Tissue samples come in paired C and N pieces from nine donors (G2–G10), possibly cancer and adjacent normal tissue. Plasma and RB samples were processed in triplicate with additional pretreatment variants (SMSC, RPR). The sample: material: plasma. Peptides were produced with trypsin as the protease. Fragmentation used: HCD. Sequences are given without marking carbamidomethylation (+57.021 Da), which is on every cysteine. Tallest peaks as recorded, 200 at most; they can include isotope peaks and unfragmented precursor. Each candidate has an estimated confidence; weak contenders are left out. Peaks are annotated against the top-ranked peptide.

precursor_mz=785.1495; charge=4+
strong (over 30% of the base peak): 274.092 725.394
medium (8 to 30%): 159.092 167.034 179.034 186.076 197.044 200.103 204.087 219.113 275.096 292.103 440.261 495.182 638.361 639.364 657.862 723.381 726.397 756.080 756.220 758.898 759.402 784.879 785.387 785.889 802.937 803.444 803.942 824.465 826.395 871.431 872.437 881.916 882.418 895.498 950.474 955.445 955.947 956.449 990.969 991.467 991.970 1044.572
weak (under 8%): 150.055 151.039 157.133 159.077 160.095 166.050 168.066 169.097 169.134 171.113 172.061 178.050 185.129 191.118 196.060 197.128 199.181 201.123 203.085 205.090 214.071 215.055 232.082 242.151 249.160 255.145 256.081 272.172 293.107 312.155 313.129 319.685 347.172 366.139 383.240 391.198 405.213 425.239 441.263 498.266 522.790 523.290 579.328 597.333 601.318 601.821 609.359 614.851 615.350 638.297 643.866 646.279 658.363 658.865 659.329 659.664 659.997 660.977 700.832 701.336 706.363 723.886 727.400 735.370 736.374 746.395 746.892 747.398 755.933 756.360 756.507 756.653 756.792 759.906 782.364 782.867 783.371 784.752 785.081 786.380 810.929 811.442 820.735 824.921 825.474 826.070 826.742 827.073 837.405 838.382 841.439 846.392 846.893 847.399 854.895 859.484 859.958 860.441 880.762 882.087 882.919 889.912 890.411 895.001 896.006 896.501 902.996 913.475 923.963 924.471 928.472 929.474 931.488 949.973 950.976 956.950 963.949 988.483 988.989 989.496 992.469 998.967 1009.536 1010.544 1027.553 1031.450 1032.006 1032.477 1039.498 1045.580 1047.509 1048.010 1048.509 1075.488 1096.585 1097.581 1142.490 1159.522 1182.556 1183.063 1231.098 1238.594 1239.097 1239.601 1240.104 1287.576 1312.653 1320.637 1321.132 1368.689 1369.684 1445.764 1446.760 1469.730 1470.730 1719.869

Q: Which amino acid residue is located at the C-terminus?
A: K, that is, lysine.

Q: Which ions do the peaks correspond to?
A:
y3 383.240
y4 498.266
b9++ 522.790
b9++ M+1 523.290
b10++ 579.328
b11++ 614.851
b11++ M+1 615.350
y16+++ 660.977
y11++ 700.832
y11++ M+1 701.336
y6-H2O 756.360
y12++ 782.364
y12++ M+1 782.867
y12++ M+2 783.371
y13++ 846.392
y13++ M+1 846.893
y13++ M+2 847.399
y7 871.431
y7 M+1 872.437
y14++ 881.916
y14++ M+1 882.418
y14++ M+2 882.919
b8-H2O 913.475
b8 931.488
y15++ 955.445
y15++ M+1 955.947
y15++ M+2 956.449
y15++ M+3 956.950
y16++ 990.969
y16++ M+1 991.467
y16++ M+2 991.970
y16++ M+3 992.469
b9-NH3 1027.553
y8 1031.450
b9 1044.572
b9 M+1 1045.580
y17++ 1047.509
y17++ M+1 1048.010
y17++ M+2 1048.509
y9-NH3 1142.490
y9 1159.522
y10 1287.576

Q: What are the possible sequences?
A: EENFKALVLIAFAQYLQQCPFEDHVK, probability 99%

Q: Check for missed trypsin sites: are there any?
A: It contains 1, located after K5.